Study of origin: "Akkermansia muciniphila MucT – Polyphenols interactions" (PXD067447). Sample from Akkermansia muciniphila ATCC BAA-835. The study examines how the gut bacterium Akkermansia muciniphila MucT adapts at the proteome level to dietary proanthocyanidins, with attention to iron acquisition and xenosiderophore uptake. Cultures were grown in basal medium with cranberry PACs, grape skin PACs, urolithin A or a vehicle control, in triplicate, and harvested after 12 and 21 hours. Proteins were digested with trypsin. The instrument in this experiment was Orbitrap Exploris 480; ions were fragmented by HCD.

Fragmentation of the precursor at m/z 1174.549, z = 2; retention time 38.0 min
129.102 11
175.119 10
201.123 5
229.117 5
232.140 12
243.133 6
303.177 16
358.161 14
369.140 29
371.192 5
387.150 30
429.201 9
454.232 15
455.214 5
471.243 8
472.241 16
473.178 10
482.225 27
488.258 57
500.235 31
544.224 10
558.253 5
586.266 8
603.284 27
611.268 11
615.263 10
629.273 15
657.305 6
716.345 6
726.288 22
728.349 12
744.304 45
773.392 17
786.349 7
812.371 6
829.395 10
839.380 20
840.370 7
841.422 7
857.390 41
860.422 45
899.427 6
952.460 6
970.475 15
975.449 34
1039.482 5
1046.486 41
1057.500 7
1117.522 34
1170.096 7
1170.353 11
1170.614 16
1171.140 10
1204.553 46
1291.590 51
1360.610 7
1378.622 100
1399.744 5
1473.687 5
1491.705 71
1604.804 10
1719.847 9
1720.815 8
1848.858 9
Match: EAADIEDILSSSAADSGIDGQAGR
Est. probability: 99%
Close rivals: nothing close
PTMs: none
Matched intensity: 82%
Cleavages seen: 18 of 23
Protein's organism: Akkermansia muciniphila
Precursor neutral mass: 2347.083 Da
Fragment ions:
175.12	y1
232.14	y2
303.18	y3
488.26	y5
603.28	y6
773.39	y8
860.42	y9
975.45	y10
1046.49	y11
1117.52	y12
1204.55	y13
1291.59	y14
1378.62	y15
1491.71	y16
1848.86	y19
387.15	b4
500.24	b5
629.27	b6
744.30	b7
857.39	b8
970.48	b9
1057.50	b10
1360.61	y15-18
1473.69	y16-18
369.14	b4-18
482.23	b5-18
611.27	b6-18
726.29	b7-18
839.38	b8-18
952.46	b9-18
472.24	a5
829.40	a8
201.12	int(LS)
229.12	int(DI)
243.13	int(IE)
358.16	int(DIE)
371.19	int(AADI)
429.20	int(ADIE)
471.24	int(IEDI)